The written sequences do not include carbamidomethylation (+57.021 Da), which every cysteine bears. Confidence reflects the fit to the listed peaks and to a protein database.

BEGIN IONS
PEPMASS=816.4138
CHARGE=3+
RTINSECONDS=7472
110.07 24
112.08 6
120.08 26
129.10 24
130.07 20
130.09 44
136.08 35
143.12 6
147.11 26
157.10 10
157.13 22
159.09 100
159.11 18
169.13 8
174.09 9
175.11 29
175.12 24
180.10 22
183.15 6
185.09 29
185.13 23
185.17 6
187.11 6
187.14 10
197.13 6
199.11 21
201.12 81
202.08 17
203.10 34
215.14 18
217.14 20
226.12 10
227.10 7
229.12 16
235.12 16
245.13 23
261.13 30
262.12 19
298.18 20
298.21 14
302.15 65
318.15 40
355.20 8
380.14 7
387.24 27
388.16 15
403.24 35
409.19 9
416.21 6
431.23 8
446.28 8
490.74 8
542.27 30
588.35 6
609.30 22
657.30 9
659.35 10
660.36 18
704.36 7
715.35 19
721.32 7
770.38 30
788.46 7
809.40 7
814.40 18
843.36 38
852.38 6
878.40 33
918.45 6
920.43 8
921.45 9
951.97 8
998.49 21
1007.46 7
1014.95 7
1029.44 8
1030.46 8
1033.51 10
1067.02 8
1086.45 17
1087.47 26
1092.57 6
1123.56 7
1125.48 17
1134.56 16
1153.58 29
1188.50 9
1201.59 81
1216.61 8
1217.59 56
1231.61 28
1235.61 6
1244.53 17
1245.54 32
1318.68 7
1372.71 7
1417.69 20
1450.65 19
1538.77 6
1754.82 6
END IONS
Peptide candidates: {"TTITEPHHIWPTLTDEEWIK": "90%"}
Modifications: none
Elemental formula: C113H167N27O34
Theoretical neutral mass: 2446.2169 Da
Bonds covered: 9 of 19
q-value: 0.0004
From protein: Pre-mRNA-processing-splicing factor 8 (PRPF8, Q6P2Q9)
Residues the ladder does not order: I3-I9, T14-D15, W18-I19
Fragment matches:
147.11: y1
446.28: y3
704.36: y5
920.43: y7
1033.51: y8
1134.56: y9
1231.61: y10
1417.69: y11
203.10: b2
1216.61: b10
129.10: y1-H2O
130.09: y1-NH3
185.09: b2-H2O
298.18: b3-H2O
175.11: a2
110.07: immonium H
159.09: immonium W

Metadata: The sample comes from Homo sapiens. Recorded for this sample: material: tumor tissue; clinical group: papillary craniopharyngioma. Proteolysis: trypsin. Fragmentation: HCD; instrument: Q Exactive Plus.